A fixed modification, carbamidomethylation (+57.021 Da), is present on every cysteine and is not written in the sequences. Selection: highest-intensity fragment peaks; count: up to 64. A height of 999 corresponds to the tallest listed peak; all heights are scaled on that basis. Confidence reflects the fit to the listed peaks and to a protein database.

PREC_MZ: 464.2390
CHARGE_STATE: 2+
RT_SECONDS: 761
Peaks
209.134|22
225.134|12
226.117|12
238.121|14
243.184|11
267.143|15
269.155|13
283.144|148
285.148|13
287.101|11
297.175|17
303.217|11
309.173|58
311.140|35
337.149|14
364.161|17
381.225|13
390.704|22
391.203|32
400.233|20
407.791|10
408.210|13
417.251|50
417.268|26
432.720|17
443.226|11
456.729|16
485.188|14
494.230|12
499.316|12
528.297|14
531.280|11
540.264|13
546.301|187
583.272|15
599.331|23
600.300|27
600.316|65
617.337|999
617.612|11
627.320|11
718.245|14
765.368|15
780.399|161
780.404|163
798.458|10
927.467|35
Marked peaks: y2 303.22, y4 546.30, y5 617.34, y5²⁺ 309.17, y6 780.40, y6²⁺ 390.70, b2 311.14, y3-NH3 400.23, y4-H2O 528.30, y5-H2O 599.33, y5-NH3 600.32, b3-H2O 364.16, a2 283.14, prec 927.47, AENK internal 443.23
Possible sequences:
- FYAENKR: very strong
Error: +2.6 ppm
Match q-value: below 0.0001
Organism: Caulobacter vibrioides
Precursor neutral mass: 926.463 Da
Order taken from the database: E4-N5, K6-R7

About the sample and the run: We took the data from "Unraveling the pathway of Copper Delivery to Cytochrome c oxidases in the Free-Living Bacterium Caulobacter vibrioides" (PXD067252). Organism: Caulobacter vibrioides NA1000. Conditions of this sample: strain: NA1000; material: whole cells. The enzyme used for digestion was trypsin. Instrument used: timsTOF Pro.